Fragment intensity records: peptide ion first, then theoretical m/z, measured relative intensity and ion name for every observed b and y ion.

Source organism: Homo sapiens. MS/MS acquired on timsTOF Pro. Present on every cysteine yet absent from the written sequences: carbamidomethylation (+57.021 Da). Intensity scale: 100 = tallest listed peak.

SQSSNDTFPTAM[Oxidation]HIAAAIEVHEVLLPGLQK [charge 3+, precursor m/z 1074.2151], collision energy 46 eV
567.338;100% = y10(2+)
1177.649;77% = y22(2+)
867.566;67% = y8
681.393;61% = y12(2+)
619.232;57% = b6
720.279;55% = b7
867.348;53% = b8
1133.668;53% = y10
542.330;40% = y5
768.498;35% = y7

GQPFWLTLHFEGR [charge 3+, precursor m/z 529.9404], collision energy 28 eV
508.251;100% = y4
645.310;71% = y5
972.526;65% = y8
430.225;59% = y7(2+)
701.867;57% = y11(2+)
653.341;56% = y10(2+)
579.806;55% = y9(2+)
486.767;48% = y8(2+)
616.288;36% = b5
323.159;35% = y5(2+)
859.442;31% = y7
758.394;20% = y6
1158.605;15% = y9

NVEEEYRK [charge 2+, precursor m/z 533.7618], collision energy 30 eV
724.362;100% = y5
595.320;95% = y4
303.214;69% = y2
853.405;48% = y6
952.473;34% = y7
466.277;29% = y3